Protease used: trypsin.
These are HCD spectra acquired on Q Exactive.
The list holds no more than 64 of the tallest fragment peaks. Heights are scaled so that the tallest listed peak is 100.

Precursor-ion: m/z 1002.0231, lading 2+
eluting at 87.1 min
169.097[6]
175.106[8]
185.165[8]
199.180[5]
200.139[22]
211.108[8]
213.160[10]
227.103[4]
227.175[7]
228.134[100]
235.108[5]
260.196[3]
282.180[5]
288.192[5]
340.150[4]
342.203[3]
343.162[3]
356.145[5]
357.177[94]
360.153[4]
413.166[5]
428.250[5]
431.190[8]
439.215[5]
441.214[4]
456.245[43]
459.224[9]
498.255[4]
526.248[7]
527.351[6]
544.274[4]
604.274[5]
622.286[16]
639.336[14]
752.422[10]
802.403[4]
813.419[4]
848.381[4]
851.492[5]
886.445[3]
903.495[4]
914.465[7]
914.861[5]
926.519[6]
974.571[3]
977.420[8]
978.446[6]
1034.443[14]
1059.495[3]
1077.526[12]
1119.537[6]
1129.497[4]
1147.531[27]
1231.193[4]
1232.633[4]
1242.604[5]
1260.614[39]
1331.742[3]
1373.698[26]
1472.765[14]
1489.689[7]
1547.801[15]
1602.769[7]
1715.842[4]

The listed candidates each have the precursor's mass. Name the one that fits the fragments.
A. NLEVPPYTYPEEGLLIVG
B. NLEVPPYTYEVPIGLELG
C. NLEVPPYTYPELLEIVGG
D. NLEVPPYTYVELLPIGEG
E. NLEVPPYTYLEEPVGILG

Option: A; peptide: NLEVPPYTYPEEGLLIVG. Series b and y, matched ions: 13 for A, 8 for B, 8 for C, 8 for D and 8 for E.

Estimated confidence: high, 99%
Peaks accounted for: 228.134 is b2+, 357.177 is b3+, 456.245 is b4+, 200.139 is a2+, 622.286 is int PPYTY, 1547.801 is y14+, 639.336 is int PEEGLL, 1077.526 is b9+, 213.160 is int IV, 459.224 is int PPYT, 211.108 is b2-NH3+, 175.106 is y2+, 185.165 is int IV-CO, 914.465 is b8+, 1489.689 is b13+, 1602.769 is b14+, 526.248 is int PEEGL, 227.175 is int LL, 926.519 is y9+, 428.250 is a4+, 199.180 is int LL-CO, 288.192 is y3+, 356.145 is int PEE, 439.215 is b4-NH3+, 413.166 is int PEEG, 340.150 is b3-NH3+, 813.419 is b7+, 1715.842 is b15+, 227.103 is int PE, 342.203 is int LEV